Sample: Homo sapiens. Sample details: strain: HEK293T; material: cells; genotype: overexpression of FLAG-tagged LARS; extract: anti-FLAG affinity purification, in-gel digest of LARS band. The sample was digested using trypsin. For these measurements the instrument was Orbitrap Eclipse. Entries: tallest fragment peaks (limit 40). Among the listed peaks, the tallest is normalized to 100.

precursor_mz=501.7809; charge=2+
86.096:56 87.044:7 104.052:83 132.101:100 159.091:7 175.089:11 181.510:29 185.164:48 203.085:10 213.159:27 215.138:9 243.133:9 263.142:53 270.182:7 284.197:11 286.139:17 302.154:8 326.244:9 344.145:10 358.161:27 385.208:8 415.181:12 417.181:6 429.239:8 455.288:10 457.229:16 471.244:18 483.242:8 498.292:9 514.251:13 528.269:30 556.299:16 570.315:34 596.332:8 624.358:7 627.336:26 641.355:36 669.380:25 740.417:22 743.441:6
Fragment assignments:
86.096  imm(L/I)
104.052  imm(M)
132.101  y1
175.089  AM-CO internal
185.164  a2
203.085  AM internal
213.159  b2
215.138  LE-CO internal
243.133  LE internal
263.142  y2
286.139  DVA internal
302.154  VAM internal
326.244  b3
344.145  EDV internal
358.161  LED internal
415.181  EDVA internal
417.181  DVAM internal
455.288  b4
457.229  LEDV internal
471.244  ILED internal
570.315  b5
669.380  b6
740.417  b7
Match: VILEDVAML - firm
PTMs: none | Formula: C45H79N9O14S | Precursor mass error: +0.5 ppm | Share of listed intensity explained: 72% | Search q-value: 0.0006 | From protein: Bifunctional glutamate/proline--tRNA ligase (EPRS1, P07814) | Neutral mass: 1001.547 Da | Termini: one end was not made by the enzyme | Order taken from the database: V1-I2